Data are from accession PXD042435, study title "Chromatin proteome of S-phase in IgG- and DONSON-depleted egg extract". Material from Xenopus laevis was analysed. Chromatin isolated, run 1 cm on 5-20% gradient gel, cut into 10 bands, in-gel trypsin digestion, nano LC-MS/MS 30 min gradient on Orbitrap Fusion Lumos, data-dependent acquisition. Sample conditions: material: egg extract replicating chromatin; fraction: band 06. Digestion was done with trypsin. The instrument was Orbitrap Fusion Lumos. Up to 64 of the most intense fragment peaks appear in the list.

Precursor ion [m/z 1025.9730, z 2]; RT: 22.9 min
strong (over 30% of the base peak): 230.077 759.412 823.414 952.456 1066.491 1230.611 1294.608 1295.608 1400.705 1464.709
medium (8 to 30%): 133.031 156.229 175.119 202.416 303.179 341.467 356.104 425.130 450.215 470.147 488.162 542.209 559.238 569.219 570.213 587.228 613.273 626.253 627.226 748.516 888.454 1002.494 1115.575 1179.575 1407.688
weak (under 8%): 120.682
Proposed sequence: EEDNVGLDLNEPIYM[Oxidation]QR, probability 99%
Mods: oxidation on M15
Calculated monoisotopic mass: 2049.9313 Da
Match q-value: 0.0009
From protein: DNA replication licensing factor mcm4-B (mcm4-b, P30664)
Measured neutral mass: 2049.931 Da
Residues whose order the peaks leave open: E1-N4, P12-I13
Peak identities: {"y1": 175.119, "y2": 303.179, "y3": 450.215, "y4": 613.273, "y6": 823.414, "y7": 952.456, "y8": 1066.491, "y9": 1179.575, "y10": 1294.608, "y11": 1407.688, "y12": 1464.709, "b4": 488.162, "b5": 587.228, "y6-CH4SO": 759.412, "y7-CH4SO": 888.454, "y8-CH4SO": 1002.494, "y10-CH4SO": 1230.611, "b3-H2O": 356.104, "b4-H2O": 470.147, "b5-H2O": 569.219, "b5-NH3": 570.213, "b6-NH3": 627.226, "a5": 559.238, "int. DN": 230.077, "y10 iso1": 1295.608}